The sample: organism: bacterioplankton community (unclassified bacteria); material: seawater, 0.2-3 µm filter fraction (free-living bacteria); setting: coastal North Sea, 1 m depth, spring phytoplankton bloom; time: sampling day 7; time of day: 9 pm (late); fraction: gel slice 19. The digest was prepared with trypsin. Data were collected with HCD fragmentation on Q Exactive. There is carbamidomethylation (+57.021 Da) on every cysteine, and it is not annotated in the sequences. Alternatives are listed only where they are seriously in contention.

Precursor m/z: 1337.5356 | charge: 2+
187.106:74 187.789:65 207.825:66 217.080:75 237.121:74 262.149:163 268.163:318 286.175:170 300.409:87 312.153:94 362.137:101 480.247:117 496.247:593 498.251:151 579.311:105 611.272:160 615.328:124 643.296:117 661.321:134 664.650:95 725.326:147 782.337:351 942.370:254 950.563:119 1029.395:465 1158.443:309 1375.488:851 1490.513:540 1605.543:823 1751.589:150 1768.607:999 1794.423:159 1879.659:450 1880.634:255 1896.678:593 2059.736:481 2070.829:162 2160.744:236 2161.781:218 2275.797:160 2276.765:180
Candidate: VSVLDTYQYDDGCESCGNDSFSR
Reliability: 0.99
Modifications: only the fixed ones; Formula: C109H160N30O45S2; Calculated mass: 2673.0595 Da; Stretches of unproven order: V1-S2, G12-C13, S20-F21, S22-R23
Peak labels: 187.11 is b2+; 217.08 is internal DT; 262.15 is y2+; 268.16 is b3-H2O+; 286.18 is b3+; 496.25 is y4+; 611.27 is y5+; 615.33 is b6+; 725.33 is y6+; 782.34 is y7+; 942.37 is y8+; 1029.40 is y9+; 1158.44 is y10+; 1375.49 is y12+; 1490.51 is y13+; 1605.54 is y14+; 1751.59 is y15-NH3+; 1768.61 is y15+; 1879.66 is y16-NH3+; 1896.68 is y16+; 2059.74 is y17+; 2160.74 is y18+; 2161.78 is b19-NH3+; 2275.80 is y19+